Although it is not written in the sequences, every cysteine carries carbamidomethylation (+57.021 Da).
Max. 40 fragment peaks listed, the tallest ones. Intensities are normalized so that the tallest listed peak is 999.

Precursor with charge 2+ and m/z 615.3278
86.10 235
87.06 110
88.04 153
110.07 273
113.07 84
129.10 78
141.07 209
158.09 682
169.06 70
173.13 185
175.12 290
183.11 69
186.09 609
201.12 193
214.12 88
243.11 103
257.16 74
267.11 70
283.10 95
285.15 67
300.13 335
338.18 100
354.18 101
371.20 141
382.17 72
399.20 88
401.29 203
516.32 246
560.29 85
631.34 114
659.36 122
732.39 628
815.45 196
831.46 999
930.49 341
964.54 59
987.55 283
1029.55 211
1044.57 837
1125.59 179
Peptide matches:
1) NAGGVVTDDIIR (99%)
Modifications: none; Monoisotopic mass: 1228.6412 Da; Cleavages seen: 9 of 11; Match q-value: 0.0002; Order taken from the database: N1-A2
Interpreted peaks: [(86.10, "immonium L/I"), (87.06, "a1"), (88.04, "immonium D"), (158.09, "a2"), (169.06, "b2-NH3"), (173.13, "internal VT-CO"), (175.12, "y1"), (183.11, "internal VT-H2O"), (186.09, "b2"), (201.12, "internal VT"), (214.12, "internal GGV"), (243.11, "b3"), (283.10, "b4-NH3"), (285.15, "internal AGGV"), (300.13, "b4"), (371.20, "a5"), (382.17, "b5-NH3"), (399.20, "b5"), (401.29, "y3"), (516.32, "y4"), (631.34, "y5"), (732.39, "y6"), (831.46, "y7"), (987.55, "y9"), (1044.57, "y10")]

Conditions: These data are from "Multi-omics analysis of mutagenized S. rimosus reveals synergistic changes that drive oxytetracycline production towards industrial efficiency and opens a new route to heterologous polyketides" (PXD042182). organism=Streptomyces rimosus subsp. rimosus. Conditions of this sample: material: cells. The protease used was trypsin. Measured on Q Exactive HF. The software merged each recognised isotope cluster into one peak at charge 1.